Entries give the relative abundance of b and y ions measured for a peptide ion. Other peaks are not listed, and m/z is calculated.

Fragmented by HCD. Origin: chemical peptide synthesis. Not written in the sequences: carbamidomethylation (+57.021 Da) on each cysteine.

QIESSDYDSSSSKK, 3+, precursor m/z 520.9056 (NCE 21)
595.762 / 100 y11++;
660.284 / 95 b6;
552.246 / 27 y10++;
451.217 / 13 y8++;
508.730 / 10 y9++;
242.150 / 6 b2;
312.172 / 6 y6++;
623.336 / 6 y6;
536.304 / 5 y5;
716.826 / 5 y13++;
738.363 / 5 y7;
369.685 / 3 y7++;
449.272 / 2 y4

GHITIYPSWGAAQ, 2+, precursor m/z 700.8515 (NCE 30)
147.076 / 100 y1;
218.114 / 82 y2;
685.367 / 73 b6;
522.303 / 31 b5;
716.336 / 29 y7;
556.780 / 28 b10++;
195.088 / 24 b2;
308.172 / 24 b3;
409.219 / 22 b4;
1183.589 / 17 b11;
346.172 / 13 y4;
532.251 / 13 y5;
1254.627 / 13 b12;
869.452 / 12 b8;
879.400 / 10 y8;
1112.552 / 10 b10;
289.151 / 8 y3;
1055.531 / 7 b9;
592.298 / 5 b11++;
435.229 / 4 b8++;
391.713 / 3 b7++;
528.269 / 3 b9++;
782.420 / 3 b7;
619.283 / 2 y6;
627.817 / 1 b12++

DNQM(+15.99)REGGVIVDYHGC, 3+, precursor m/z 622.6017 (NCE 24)
750.288 / 100 y6;
863.372 / 60 y7;
651.219 / 59 y5;
1003.426 / 59 b9;
502.217 / 41 b9++;
904.358 / 29 b8;
432.189 / 27 y7++;
536.192 / 23 y4;
818.864 / 18 y14++;
754.835 / 17 y13++;
558.759 / 16 b10++;
452.683 / 14 b8++;
375.647 / 13 y6++;
179.048 / 11 y1;
373.129 / 11 y3;
681.317 / 9 y12++;
1116.510 / 9 b10;
230.077 / 8 b2;
358.136 / 4 b3;
847.336 / 4 b7;
1019.461 / 4 y9;
236.070 / 3 y2;
608.293 / 3 b11++;
962.440 / 3 y8;
1076.483 / 3 y10;
326.113 / 2 y5++;
331.140 / 2 b5++;
395.661 / 2 b6++;
424.172 / 2 b7++;
481.724 / 2 y8++;
661.272 / 2 b5;
665.806 / 2 b12++;
790.315 / 2 b6;
505.171 / 1 b4

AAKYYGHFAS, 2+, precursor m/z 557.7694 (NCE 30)
396.195 / 100 b7++;
469.730 / 88 b8++;
844.362 / 68 y7;
791.383 / 64 b7;
486.732 / 56 y8++;
505.248 / 47 b9++;
434.240 / 34 b4;
681.299 / 33 y6;
518.236 / 24 y5;
143.081 / 22 b2;
522.251 / 22 y9++;
972.457 / 22 y8;
106.050 / 16 y1;
177.087 / 14 y2;
271.176 / 14 b3;
324.155 / 13 y3;
461.214 / 13 y4;
654.325 / 13 b6;
597.303 / 9 b5;
938.452 / 6 b8

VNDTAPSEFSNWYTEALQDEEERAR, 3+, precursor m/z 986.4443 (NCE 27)
1229.051 / 100 y20++;
1264.570 / 13 y21++;
501.230 / 9 b5;
329.146 / 6 b3;
1072.488 / 6 y17++;
214.119 / 5 b2;
998.953 / 5 y16++;
1180.525 / 5 y19++;
1315.094 / 5 y22++;
1372.607 / 5 y23++;
430.193 / 4 b4;
1137.009 / 3 y18++;
789.385 / 1 y6;
955.437 / 1 y15++

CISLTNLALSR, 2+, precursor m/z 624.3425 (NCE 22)
974.563 / 100 y9;
274.122 / 38 b2;
774.447 / 30 y7;
262.151 / 15 y2;
361.154 / 13 b3;
673.399 / 13 y6;
887.531 / 13 y8;
446.272 / 9 y4;
375.235 / 6 y3;
559.356 / 4 y5;
575.286 / 4 b5;
873.450 / 4 b8

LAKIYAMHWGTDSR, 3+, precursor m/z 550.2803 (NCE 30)
262.151 / 100 y2;
612.267 / 62 y10++;
668.809 / 58 y11++;
721.326 / 53 y6;
535.247 / 52 y5;
732.856 / 30 y12++;
429.696 / 23 y7++;
426.307 / 18 b4;
768.375 / 18 y13++;
530.735 / 16 y9++;
858.385 / 16 y7;
185.128 / 11 b2;
175.119 / 10 y1;
313.223 / 10 b3;
464.757 / 10 b8++;
791.448 / 10 b7;
495.217 / 9 y8++;
694.345 / 9 b12++;
989.426 / 6 y8;
1060.463 / 6 y9;
928.507 / 5 b8;
1223.526 / 5 y10;
478.226 / 4 y4;
377.178 / 3 y3;
660.408 / 3 b6;
361.167 / 2 y6++;
557.797 / 2 b9++;
589.371 / 2 b5;
586.308 / 1 b10++

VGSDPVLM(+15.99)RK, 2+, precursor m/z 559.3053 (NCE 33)
380.231 / 100 y6++;
759.455 / 99 y6;
509.771 / 38 y9++;
157.097 / 34 b2;
359.156 / 31 b4;
563.333 / 29 y4;
1018.535 / 19 y9;
481.260 / 15 y8++;
437.744 / 14 y7++;
662.402 / 14 y5;
244.129 / 12 b3;
450.249 / 11 y3;
147.113 / 10 y1;
874.482 / 9 y7;
303.214 / 6 y2;
456.209 / 6 b5;
961.514 / 6 y8;
555.277 / 3 b6

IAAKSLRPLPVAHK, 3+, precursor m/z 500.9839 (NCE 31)
658.912 / 100 y12++;
694.430 / 80 y13++;
185.128 / 38 b2;
147.113 / 36 y1;
559.346 / 36 y10++;
623.393 / 28 y11++;
609.390 / 16 b12++;
284.172 / 14 y2;
664.414 / 14 y6;
370.742 / 12 b7++;
677.919 / 11 b13++;
551.330 / 8 y5;
761.467 / 6 y7;
1217.773 / 6 b12;
256.166 / 5 b3;
355.209 / 5 y3;
475.811 / 5 b9++;
515.830 / 5 y9++;
573.872 / 5 b11++

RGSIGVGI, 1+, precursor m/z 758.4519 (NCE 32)
627.357 / 100 b7;
570.336 / 44 b6;
471.267 / 42 b5;
301.162 / 39 b3;
414.246 / 35 b4;
189.123 / 33 y2;
214.130 / 26 b2;
602.351 / 14 y7;
345.213 / 12 y4;
288.192 / 11 y3;
458.297 / 11 y5

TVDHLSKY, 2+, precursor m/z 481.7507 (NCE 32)
182.081 / 100 y1;
453.209 / 99 b4;
762.378 / 94 y6;
201.123 / 51 b2;
566.293 / 51 b5;
647.351 / 41 y5;
381.693 / 40 y6++;
653.325 / 37 b6;
397.208 / 34 y3;
510.292 / 32 y4;
310.176 / 29 y2;
324.179 / 25 y5++;
431.227 / 18 y7++;
781.420 / 15 b7;
316.150 / 12 b3;
391.214 / 9 b7++;
861.446 / 8 y7

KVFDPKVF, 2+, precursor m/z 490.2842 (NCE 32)
166.086 / 100 y1;
587.319 / 70 b5;
715.414 / 59 b6;
265.155 / 44 y2;
752.398 / 37 y6;
228.171 / 30 b2;
358.211 / 30 b6++;
393.250 / 19 y3;
605.329 / 19 y5;
814.482 / 19 b7;
851.466 / 19 y7

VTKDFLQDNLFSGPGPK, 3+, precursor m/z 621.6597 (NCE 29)
689.362 / 100 y7;
542.293 / 66 y6;
455.261 / 19 y5;
802.446 / 17 y8;
1031.516 / 13 y10;
398.240 / 12 y4;
704.398 / 11 b6;
201.123 / 10 b2;
1061.526 / 10 b9;
916.489 / 9 y9;
591.314 / 8 b5;
882.452 / 8 y16++;
831.928 / 7 y15++;
345.184 / 6 y7++;
587.809 / 6 b10++;
947.483 / 6 b8;
244.166 / 4 y2;
444.245 / 4 b4;
474.245 / 4 b8++;
531.267 / 4 b9++;
781.896 / 4 b14++;
147.113 / 3 y1;
228.134 / 3 y5++;
416.732 / 3 b7++;
1174.610 / 3 b10;
1159.574 / 2 y11;
301.187 / 1 y3;
329.218 / 1 b3;
580.291 / 1 y11++

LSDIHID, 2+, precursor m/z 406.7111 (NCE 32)
384.188 / 100 y3;
699.331 / 85 y6;
566.293 / 59 b5;
497.272 / 39 y4;
612.299 / 29 y5;
201.123 / 21 b2;
134.045 / 13 y1;
247.129 / 8 y2